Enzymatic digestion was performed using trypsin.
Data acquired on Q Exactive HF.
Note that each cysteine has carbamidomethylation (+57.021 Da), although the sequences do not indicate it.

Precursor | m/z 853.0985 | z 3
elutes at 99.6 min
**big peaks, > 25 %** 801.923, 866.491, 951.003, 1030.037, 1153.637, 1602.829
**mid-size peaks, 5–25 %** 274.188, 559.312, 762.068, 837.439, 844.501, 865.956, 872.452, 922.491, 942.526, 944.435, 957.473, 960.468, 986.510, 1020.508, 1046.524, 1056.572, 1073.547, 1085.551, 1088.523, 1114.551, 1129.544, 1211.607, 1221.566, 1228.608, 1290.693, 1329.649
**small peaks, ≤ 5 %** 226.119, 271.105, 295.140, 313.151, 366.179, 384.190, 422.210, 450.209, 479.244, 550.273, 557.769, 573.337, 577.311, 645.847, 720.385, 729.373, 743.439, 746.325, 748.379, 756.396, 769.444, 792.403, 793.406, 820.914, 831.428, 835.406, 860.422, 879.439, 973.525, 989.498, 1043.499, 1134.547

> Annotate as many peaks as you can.
* 226.119 = internal PQ
* 274.188 = y2+
* 295.140 = internal SPQ-H2O
* 313.151 = internal SPQ
* 384.190 = internal ASPQ
* 450.209 = internal PGASH
* 573.337 = y5+
* 577.311 = y12++
* 645.847 = y13++
* 743.439 = y7+
* 762.068 = y25+++
* 793.406 = y17-NH3++
* 801.923 = y17++
* 837.439 = y18++
* 865.956 = y19++
* 922.491 = y20++
* 942.526 = y10+
* 951.003 = y21++
* 986.510 = y22++
* 1030.037 = y23++
* 1056.572 = y11+
* 1085.551 = y24-NH3++
* 1153.637 = y12+
* 1290.693 = y13+
* 1602.829 = y17+

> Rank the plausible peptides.
DASPQSAGLGAPGASHPNAGAGLALDVR 99%
Likely co-fragmented peptide: DDTSKQPTAVAYATEDPPLPSEVK [z=3] - y5+ 559.312, y7+ 769.444, b9+ 944.435, b10+ 1043.499, y11+ 1211.607